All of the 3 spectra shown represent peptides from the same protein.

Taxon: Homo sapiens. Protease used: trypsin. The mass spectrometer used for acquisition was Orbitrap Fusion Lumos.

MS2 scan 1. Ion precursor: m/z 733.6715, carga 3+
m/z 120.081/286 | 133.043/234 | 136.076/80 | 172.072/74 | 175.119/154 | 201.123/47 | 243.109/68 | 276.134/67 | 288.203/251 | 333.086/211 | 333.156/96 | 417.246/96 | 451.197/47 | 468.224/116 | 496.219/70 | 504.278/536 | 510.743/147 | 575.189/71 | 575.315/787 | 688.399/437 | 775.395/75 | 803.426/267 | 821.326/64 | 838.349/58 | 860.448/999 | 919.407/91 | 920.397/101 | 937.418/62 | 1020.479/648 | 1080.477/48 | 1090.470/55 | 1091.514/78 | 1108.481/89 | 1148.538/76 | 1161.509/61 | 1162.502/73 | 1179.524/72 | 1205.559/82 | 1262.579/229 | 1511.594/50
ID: GAFGYGNGGGVGGGAC(+57.02)GDLASEIR
Est. probability: 99%
Lower-ranked matches: none close
Annotated peaks: imm(F) at 120.081, imm(C(cam)) at 133.043, imm(Y) at 136.076, internal GN at 172.072, y1 at 175.119, internal GGGA at 243.109, b3 at 276.134, y2 at 288.203, internal C(+57.02)GD at 333.086, b4 at 333.156, y3 at 417.246, a5 at 468.224, b5 at 496.219, y4 at 504.278, y9^2 at 510.743, y5 at 575.315, y6 at 688.399, y7 at 803.426, b10-NH3 at 821.326, b10 at 838.349, y8 at 860.448, b11-H2O at 919.407, b11-NH3 at 920.397, b11 at 937.418, y9 at 1020.479, b14-H2O at 1090.470, y10 at 1091.514, b14 at 1108.481, y11 at 1148.538, b15-H2O at 1161.509, b15-NH3 at 1162.502, b15 at 1179.524, y12 at 1205.559, y13 at 1262.579, b18 at 1511.594

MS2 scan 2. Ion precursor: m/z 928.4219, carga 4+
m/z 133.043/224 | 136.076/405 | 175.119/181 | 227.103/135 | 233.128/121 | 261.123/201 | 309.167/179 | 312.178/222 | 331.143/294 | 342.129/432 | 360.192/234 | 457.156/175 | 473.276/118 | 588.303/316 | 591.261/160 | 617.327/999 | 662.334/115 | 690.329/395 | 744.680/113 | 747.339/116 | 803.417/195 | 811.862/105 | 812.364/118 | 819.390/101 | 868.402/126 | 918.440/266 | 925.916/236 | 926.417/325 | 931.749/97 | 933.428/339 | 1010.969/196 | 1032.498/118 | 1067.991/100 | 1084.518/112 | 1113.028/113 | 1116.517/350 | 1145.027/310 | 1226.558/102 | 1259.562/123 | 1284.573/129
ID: LGC(+57.02)PYVLDPEDYGPNGLDIEWM(+15.99)QVNSDPAHHR
Est. probability: 99%
Lower-ranked matches: none close
Annotated peaks: imm(C(cam)) at 133.043, imm(Y) at 136.076, y1 at 175.119, internal PE at 227.103, internal PY-CO at 233.128, internal PY at 261.123, y5^2 at 309.167, y2 at 312.178, b3 at 331.143, internal DPE at 342.129, internal PYV at 360.192, internal DPED at 457.156, internal PYVL at 473.276, internal PYVLD at 588.303, b5 at 591.261, y5 at 617.327, a6 at 662.334, b6 at 690.329, y19^3 at 744.680, y12^2 at 747.339, b7 at 803.417, y13^2 at 811.862, y13^2 iso1 at 812.364, y7 at 819.390, y14^2 at 868.402, b8 at 918.440, y15^2 at 925.916, y15^2 iso1 at 926.417, y24^3 at 931.749, y8 at 933.428, y17^2 at 1010.969, y9 at 1032.498, y18^2 at 1067.991, y19-CH4SO^2 at 1084.518, y20-CH4SO^2 at 1113.028, y19^2 at 1116.517, y20^2 at 1145.027, y21^2 at 1226.558, b11 at 1259.562

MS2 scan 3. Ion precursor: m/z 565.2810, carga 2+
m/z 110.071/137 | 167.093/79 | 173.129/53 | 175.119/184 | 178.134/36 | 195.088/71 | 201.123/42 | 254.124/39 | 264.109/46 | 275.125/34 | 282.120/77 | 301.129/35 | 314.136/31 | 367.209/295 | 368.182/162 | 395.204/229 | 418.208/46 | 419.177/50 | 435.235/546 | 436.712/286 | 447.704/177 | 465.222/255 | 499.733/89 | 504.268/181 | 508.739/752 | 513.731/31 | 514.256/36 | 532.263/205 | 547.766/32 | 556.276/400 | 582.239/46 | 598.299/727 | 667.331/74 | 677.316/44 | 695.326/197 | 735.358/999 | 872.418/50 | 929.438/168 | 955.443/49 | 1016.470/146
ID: ISGHHYPYR
Est. probability: 99%
Lower-ranked matches: none close
Annotated peaks: imm(H) at 110.071, internal GH-CO at 167.093, a2 at 173.129, y1 at 175.119, internal GH at 195.088, b2 at 201.123, internal SGH-H2O at 264.109, internal HH at 275.125, internal SGH at 282.120, internal HY at 301.129, a4 at 367.209, y5^2 at 368.182, b4 at 395.204, y3-NH3 at 418.208, internal SGHH at 419.177, y3 at 435.235, y6^2 at 436.712, y7^2 at 465.222, y8-H2O^2 at 499.733, a5 at 504.268, y8^2 at 508.739, b5-H2O at 514.256, b5 at 532.263, precursor-H2O^2 at 556.276, y4 at 598.299, a6 at 667.331, b6-H2O at 677.316, b6 at 695.326, y5 at 735.358, y6 at 872.418, y7 at 929.438, b8 at 955.443, y8 at 1016.470

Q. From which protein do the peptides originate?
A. V-set and immunoglobulin domain-containing protein 8 (VSIG8, P0DPA2).

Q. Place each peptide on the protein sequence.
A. LGCPYVLDPEDYGPNGLDIEWMQVNSDPAHHR (42-73), ISGHHYPYR (183-191), GAFGYGNGGGVGGGACGDLASEIR (301-324).

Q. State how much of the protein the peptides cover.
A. Residue count: 65 covered of 414 total (16%).